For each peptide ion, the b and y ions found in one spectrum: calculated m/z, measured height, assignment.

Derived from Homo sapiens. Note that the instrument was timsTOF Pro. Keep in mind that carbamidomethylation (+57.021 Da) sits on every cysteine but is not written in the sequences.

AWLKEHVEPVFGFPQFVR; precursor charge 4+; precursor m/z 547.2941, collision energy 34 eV
258.124 → 50 [b2]
274.187 → 36 [y2]
371.208 → 43 [b3]
383.206 → 44 [b6++]
421.256 → 39 [y3]
497.261 → 71 [b8++]
545.788 → 44 [b9++]
549.314 → 48 [y4]
595.322 → 33 [b10++]
646.367 → 100 [y5]
765.404 → 38 [b6]
793.436 → 33 [y6]
864.473 → 31 [b7]
993.515 → 26 [b8]
997.525 → 24 [y8]

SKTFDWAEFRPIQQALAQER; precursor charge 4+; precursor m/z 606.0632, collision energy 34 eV
216.134 → 71 [b2]
304.162 → 99 [y2]
317.182 → 45 [b3]
432.220 → 64 [y3]
464.250 → 60 [b4]
503.257 → 55 [y4]
577.320 → 81 [y10++]
579.277 → 28 [b5]
616.341 → 57 [y5]
634.807 → 57 [b10++]
687.378 → 100 [y6]
728.905 → 75 [y12++]
765.357 → 34 [b6]
793.426 → 62 [y13++]
803.904 → 69 [b13++]
815.437 → 32 [y7]
943.496 → 49 [y8]
1112.505 → 21 [b9]
1268.606 → 40 [b10]

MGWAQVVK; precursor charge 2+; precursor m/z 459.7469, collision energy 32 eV
345.250 → 39 [y3]
446.186 → 65 [b4]
544.345 → 77 [y5]
730.425 → 70 [y6]
787.446 → 100 [y7]

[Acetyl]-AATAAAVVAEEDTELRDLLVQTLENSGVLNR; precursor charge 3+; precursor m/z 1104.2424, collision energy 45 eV
286.140 → 11 [b3]
357.177 → 32 [b4]
402.246 → 19 [y3]
428.214 → 64 [b5]
499.251 → 100 [b6]
501.272 → 11 [y9++]
501.314 → 14 [y4]
558.336 → 11 [y5]
598.320 → 56 [b7]
615.826 → 14 [y11++]
645.368 → 13 [y6]
665.360 → 21 [y12++]
697.388 → 30 [b8]
759.411 → 27 [y7]
768.425 → 8 [b9]
820.910 → 12 [b16++]
878.423 → 28 [b17++]
888.453 → 12 [y8]
897.468 → 11 [b10]
914.008 → 19 [y16++]
934.965 → 17 [b18++]
970.550 → 15 [y17++]
991.508 → 20 [b19++]
1001.537 → 11 [y9]
1026.510 → 10 [b11]
1035.071 → 13 [y18++]
1041.042 → 18 [b20++]
1085.595 → 17 [y19++]
1102.585 → 9 [y10]
1105.071 → 13 [b21++]
1141.537 → 20 [b12]
1143.108 → 14 [y20++]
1155.595 → 14 [b22++]
1207.630 → 10 [y21++]
1212.137 → 21 [b23++]
1230.644 → 9 [y11]
1272.151 → 12 [y22++]
1307.670 → 18 [y23++]
1329.712 → 16 [y12]
1357.204 → 27 [y24++]
1371.627 → 2 [b14]
1406.738 → 18 [y25++]
1442.257 → 10 [y26++]
1442.796 → 14 [y13]
1477.775 → 9 [y27++]

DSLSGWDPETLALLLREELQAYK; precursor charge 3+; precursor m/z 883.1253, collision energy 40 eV
403.182 → 100 [b4]
723.919 → 99 [y12++]
761.310 → 41 [b7]
944.033 → 64 [y16++]
1001.546 → 87 [y17++]
1094.586 → 71 [y18++]
1123.097 → 46 [y19++]
1166.613 → 56 [y20++]
1169.600 → 76 [b21++]

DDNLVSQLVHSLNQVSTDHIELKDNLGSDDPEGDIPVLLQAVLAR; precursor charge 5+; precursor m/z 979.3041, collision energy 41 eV
345.104 → 57 [b3]
458.188 → 40 [b4]
458.309 → 25 [y4]
529.346 → 33 [y5]
540.350 → 100 [y10++]
557.257 → 40 [b5]
644.289 → 10 [b6]
657.404 → 30 [y6]
770.488 → 37 [y7]
782.392 → 33 [b14++]
831.926 → 23 [b15++]
883.572 → 38 [y8]
982.641 → 9 [y9]
1079.693 → 59 [y10]
1121.559 → 30 [b10]
1464.739 → 43 [b26++]

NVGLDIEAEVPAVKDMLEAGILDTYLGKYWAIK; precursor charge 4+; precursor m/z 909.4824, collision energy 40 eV
214.119 → 82 [b2]
260.197 → 70 [y2]
271.140 → 22 [b3]
384.224 → 93 [b4]
499.251 → 100 [b5]
517.313 → 91 [y4]
571.324 → 41 [y9++]
612.335 → 8 [b6]
621.848 → 79 [y10++]
680.377 → 59 [y5]
735.903 → 43 [y12++]
808.472 → 87 [y6]
820.956 → 86 [y14++]
841.427 → 47 [b16++]
856.475 → 64 [y15++]
865.493 → 29 [y7]
941.457 → 37 [b9]
977.538 → 44 [y17++]
1100.572 → 31 [y19++]
1141.641 → 37 [y9]
1298.198 → 57 [y23++]
1357.715 → 52 [y11]
1412.254 → 32 [y25++]

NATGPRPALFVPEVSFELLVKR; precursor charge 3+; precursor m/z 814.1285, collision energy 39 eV
628.450 → 52 [y5]
658.882 → 89 [y11++]
765.400 → 66 [b8]
878.484 → 100 [b9]
904.561 → 44 [y7]
991.594 → 79 [y8]
1025.553 → 99 [b10]
1077.625 → 28 [y19++]
1090.662 → 64 [y9]
1124.621 → 89 [b11]
1219.704 → 21 [y10]
1316.757 → 36 [y11]

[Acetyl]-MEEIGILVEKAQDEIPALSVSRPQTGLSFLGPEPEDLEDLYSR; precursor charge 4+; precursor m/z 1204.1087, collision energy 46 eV
262.151 → 6 [y2]
425.214 → 26 [y3]
432.144 → 28 [b3]
538.298 → 29 [y4]
545.228 → 28 [b4]
592.815 → 13 [b10++]
602.249 → 45 [b5]
618.791 → 51 [y10++]
628.334 → 29 [b11++]
653.325 → 20 [y5]
692.363 → 19 [b12++]
715.333 → 25 [b6]
731.838 → 100 [y12++]
749.877 → 35 [b13++]
760.349 → 46 [y13++]
782.368 → 18 [y6]
814.398 → 76 [b14++]
816.891 → 38 [y14++]
828.417 → 30 [b7]
870.940 → 60 [b15++]
890.425 → 45 [y15++]
895.452 → 17 [y7]
919.466 → 23 [b16++]
927.486 → 15 [b8]
954.985 → 14 [b17++]
1010.479 → 13 [y8]
1011.527 → 9 [b18++]
1018.994 → 24 [y18++]
1055.043 → 17 [b19++]
1056.528 → 9 [b9]
1104.577 → 8 [b20++]
1139.521 → 12 [y9]
1148.093 → 2 [b21++]
1182.074 → 24 [y21++]
1226.144 → 15 [b22++]
1236.574 → 32 [y10]
1255.660 → 19 [b11]
1260.124 → 17 [y22++]
1353.174 → 18 [y24++]
1383.719 → 6 [b12]
1389.223 → 18 [b25++]
1396.691 → 19 [y25++]
1453.233 → 13 [y26++]
1462.670 → 21 [y12]
1474.276 → 17 [b27++]
1498.746 → 9 [b13]
1519.691 → 15 [y13]
1537.277 → 16 [y28++]
1593.819 → 22 [y29++]
1627.788 → 12 [b14]
1647.868 → 11 [b30++]